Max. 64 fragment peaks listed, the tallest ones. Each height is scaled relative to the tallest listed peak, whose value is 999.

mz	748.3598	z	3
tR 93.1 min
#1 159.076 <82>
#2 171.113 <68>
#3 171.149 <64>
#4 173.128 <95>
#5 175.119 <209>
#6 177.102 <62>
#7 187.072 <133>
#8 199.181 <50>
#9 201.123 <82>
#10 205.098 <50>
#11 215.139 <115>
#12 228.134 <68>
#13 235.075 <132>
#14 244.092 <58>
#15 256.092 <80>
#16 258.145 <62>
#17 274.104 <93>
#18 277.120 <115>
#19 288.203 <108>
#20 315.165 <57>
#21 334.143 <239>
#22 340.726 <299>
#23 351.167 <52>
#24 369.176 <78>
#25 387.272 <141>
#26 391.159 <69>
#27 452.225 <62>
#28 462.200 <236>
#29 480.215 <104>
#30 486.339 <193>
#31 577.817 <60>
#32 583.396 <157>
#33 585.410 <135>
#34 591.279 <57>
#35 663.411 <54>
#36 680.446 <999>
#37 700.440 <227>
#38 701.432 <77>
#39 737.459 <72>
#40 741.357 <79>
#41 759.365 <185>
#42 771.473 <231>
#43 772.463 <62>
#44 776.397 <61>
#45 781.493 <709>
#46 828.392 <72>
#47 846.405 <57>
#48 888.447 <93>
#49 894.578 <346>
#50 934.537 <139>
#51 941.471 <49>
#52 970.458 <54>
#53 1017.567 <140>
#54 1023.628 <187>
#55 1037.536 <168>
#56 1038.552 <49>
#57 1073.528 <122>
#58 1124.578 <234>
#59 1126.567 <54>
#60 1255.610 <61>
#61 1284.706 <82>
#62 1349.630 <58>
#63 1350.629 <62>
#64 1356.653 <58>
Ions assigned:
159.076 → a2
175.119 → y1
187.072 → b2
256.092 → b3-18
274.104 → b3
288.203 → y2
315.165 → SVQ internal
369.176 → b4-18
387.272 → y3
486.339 → y4
585.410 → y5
700.440 → y6
771.473 → y7
934.537 → y8
970.458 → b10-18
1037.536 → y9
1124.578 → y10
1255.610 → y11
1356.653 → y12
Assignment: GESLADSVQTMSCYADVVVLR (99%)
Modifications: none; Chemical formula: C94H155N25O34S2; Share of listed intensity explained: 29%; Measured neutral mass: 2242.058 Da; Stretches of unproven order: G1-E2, L4-Q9

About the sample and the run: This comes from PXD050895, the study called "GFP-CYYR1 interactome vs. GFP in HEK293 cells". The sample was taken from Homo sapiens. The study asks which proteins interact with the previously uncharacterised protein CYYR1. HEK293 cells were transfected with GFP-CYYR1 or GFP alone, and lysates were purified on GFP-Trap resin and compared by label-free quantitative proteomics, with five biological replicates per condition. Sample details: strain: HEK293; material: cell lysate; extract: GFP-Trap affinity pull-down. The digest was prepared with trypsin. The measurements used Q Exactive HF-X as the mass spectrometer and HCD for fragmentation.